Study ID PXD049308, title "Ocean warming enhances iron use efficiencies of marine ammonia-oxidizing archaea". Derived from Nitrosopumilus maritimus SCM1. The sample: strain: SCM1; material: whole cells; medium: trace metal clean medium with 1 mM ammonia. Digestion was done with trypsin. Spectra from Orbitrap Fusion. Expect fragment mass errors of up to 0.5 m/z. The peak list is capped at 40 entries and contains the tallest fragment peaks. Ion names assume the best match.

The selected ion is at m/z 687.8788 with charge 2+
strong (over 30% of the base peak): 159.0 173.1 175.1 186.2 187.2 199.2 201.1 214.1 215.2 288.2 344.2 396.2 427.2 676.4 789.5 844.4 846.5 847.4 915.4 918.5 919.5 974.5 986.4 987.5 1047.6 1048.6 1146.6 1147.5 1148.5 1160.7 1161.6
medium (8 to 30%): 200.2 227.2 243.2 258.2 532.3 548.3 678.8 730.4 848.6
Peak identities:
548.3 → y5
676.4 → y6
789.5 → y7
918.5 → y8
1047.6 → y9
1160.7 → y10
215.2 → b2
243.2 → y2-NH3
187.2 → a2
678.8 → prec-H2O 2+
1048.6 → y9 isotope
1161.6 → y10 isotope
Top candidate: LTLEEIQSNSLK - 99%
Calculated monoisotopic mass: 1373.7402 Da
Cleavages seen: 6 of 11
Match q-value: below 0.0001
Observed mass: 1373.743 Da